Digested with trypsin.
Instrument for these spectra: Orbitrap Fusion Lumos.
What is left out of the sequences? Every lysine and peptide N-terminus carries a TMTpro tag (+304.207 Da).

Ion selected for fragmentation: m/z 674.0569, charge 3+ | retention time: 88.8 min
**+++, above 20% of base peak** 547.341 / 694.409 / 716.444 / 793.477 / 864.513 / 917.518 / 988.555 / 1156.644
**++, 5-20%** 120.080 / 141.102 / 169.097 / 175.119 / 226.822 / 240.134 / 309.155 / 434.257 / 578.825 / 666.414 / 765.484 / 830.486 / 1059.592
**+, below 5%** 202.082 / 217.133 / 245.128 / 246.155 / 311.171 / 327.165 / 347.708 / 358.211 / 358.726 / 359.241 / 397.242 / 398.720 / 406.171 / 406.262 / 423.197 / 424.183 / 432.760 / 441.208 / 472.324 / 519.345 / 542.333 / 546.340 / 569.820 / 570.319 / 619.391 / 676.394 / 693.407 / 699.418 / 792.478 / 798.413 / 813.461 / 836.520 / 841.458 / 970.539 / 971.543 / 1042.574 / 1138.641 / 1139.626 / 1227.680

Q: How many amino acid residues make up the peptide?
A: It contains 16 residues.

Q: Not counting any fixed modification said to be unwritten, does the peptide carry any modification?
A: No modification to report.

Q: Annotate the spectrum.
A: 120.080 (imm. F) | 141.102 (int. AP-CO) | 169.097 (int. AP) | 175.119 (y1) | 202.082 (int. SN) | 217.133 (int. PF-CO) | 240.134 (int. APA) | 245.128 (int. PF) | 246.155 (y2) | 311.171 (int. APAA) | 327.165 (int. PAAS) | 358.211 (int. PFL) | 358.726 (y6^2) | 359.241 (y3) | 406.262 (a1) | 434.257 (b1) | 441.208 (int. PAASN) | 472.324 (y4) | 519.345 (a2) | 542.333 (int. PFLLA) | 547.341 (b2) | 569.820 (y11-H2O^2) | 570.319 (y11-NH3^2) | 578.825 (y11^2) | 619.391 (y5) | 666.414 (a3) | 676.394 (b3-H2O) | 694.409 (b3) | 699.418 (y6-NH3) | 716.444 (y6) | 765.484 (a4) | 793.477 (b4) | 813.461 (y7-NH3) | 830.486 (y7) | 836.520 (a5) | 864.513 (b5) | 917.518 (y8) | 970.539 (y9-H2O) | 971.543 (y9-H2O iso1) | 988.555 (y9) | 1042.574 (y10-NH3) | 1059.592 (y10) | 1138.641 (y11-H2O) | 1139.626 (y11-NH3) | 1156.644 (y11) | 1227.680 (y12)

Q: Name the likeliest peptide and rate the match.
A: ELFVAPAASNPFLLAR (confidence 0.99)

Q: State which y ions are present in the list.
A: y1, y2, y3, y4, y5, y6, y7, y8, y9, y10, y11 and y12.

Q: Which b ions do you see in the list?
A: b1, b2, b3, b4 and b5.

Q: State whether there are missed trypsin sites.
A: Zero.

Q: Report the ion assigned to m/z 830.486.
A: m/z 830.486, ion y7, the last 7 residues (NPFLLAR), charge 1+.